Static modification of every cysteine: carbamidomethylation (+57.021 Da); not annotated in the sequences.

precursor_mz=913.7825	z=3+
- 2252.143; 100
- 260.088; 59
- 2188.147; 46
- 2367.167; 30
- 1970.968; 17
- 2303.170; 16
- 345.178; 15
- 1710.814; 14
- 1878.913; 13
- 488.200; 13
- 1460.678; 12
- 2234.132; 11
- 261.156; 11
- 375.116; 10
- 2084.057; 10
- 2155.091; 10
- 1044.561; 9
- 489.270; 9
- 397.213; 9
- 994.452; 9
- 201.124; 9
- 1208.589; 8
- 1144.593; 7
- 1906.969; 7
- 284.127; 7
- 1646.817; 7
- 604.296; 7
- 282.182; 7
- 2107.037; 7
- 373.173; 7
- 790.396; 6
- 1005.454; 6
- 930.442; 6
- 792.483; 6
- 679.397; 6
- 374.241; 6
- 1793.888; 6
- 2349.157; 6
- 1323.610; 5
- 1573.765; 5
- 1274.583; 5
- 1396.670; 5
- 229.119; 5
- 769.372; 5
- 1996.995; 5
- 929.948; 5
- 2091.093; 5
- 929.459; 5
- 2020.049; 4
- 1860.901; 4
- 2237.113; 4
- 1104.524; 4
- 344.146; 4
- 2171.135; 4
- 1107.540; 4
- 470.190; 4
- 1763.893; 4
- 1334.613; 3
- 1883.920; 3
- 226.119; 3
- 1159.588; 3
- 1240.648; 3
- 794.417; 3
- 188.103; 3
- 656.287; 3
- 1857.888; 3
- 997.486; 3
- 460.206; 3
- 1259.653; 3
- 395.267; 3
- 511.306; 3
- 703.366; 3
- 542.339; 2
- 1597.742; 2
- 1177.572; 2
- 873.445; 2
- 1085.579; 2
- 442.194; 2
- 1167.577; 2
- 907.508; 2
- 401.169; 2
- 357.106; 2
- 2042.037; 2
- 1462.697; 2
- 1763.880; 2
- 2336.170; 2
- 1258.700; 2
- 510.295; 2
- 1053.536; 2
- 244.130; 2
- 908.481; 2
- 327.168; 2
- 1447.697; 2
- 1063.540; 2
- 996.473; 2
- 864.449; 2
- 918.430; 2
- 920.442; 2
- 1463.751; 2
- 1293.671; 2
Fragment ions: 261.156 y(2) +NK; 374.241 y(3) +I; 489.270 y(4) +D; 604.296 y(5) +D; 703.366 y(6) +V; 790.396 y(7) +S; 994.452 y(9) +GM[+15.9949]; 1107.540 y(10) +L; 1208.589 y(11) +T; 1323.610 y(12) +D; 1460.678 y(13) +H; 1573.765 y(14) +L; 1710.814 y(15) +H; 1857.888 y(16) +F; 1970.968 y(17) +I; 2084.057 y(18) +I; 2155.091 y(19) +A; 2252.143 y(20) +P; 2367.167 y(21) +D; 260.088 b(3) +SGD; 373.173 b(4) +I; 488.200 b(5) +D; 656.287 b(7) +PA; 769.372 b(8) +I; 873.445 b(16)++; 244.130 y(2)-NH3; 1144.593 y(11)-CH4SO; 1396.670 y(13)-CH4SO; 1646.817 y(15)-CH4SO; 1793.888 y(16)-CH4SO; 920.442 y(16)-H2O++; 1906.969 y(17)-CH4SO; 2020.049 y(18)-CH4SO; 2091.093 y(19)-CH4SO; 2188.147 y(20)-CH4SO; 2234.132 y(20)-H2O; 2303.170 y(21)-CH4SO; 2349.157 y(21)-H2O; 470.190 b(5)-H2O; 864.449 b(9)-H2O; 345.178 a(4); 460.206 a(5); 201.124 internal DI-CO; 229.119 internal DI; 282.182 internal PAI; 284.127 internal DPA; 344.146 internal DID; 395.267 internal PAII; 401.169 internal GDID; 511.306 internal IIFH; 542.339 internal PAIIF; 679.397 internal PAIIFH
Peptide candidates:
1. SGDIDPAIIFHLHDTLGM[+15.9949]SVDDINK - 0.99
Calculated mass: 2738.3221 Da; Precursor error: +1.3 ppm; Explained intensity: 75%; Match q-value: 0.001; Protein: Acetate kinase (ackA, A0ABD0BSG2); Residues: 244-268; Species: Enterobacter cloacae; Neutral mass: 2738.326 Da

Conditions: Material from Enterobacter cloacae was analysed. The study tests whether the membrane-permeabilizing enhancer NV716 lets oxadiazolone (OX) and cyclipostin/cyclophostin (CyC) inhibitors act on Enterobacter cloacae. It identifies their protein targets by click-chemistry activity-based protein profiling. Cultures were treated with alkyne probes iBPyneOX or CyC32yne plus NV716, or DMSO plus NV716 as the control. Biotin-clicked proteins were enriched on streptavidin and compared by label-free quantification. Experimental condition: strain: ATCC 23355; material: cell lysate; extract: streptavidin enrichment of click-labelled proteins. Proteins were proteolysed with trypsin. Instrument = Q Exactive Plus. The software merged each recognised isotope cluster into one peak at charge 1.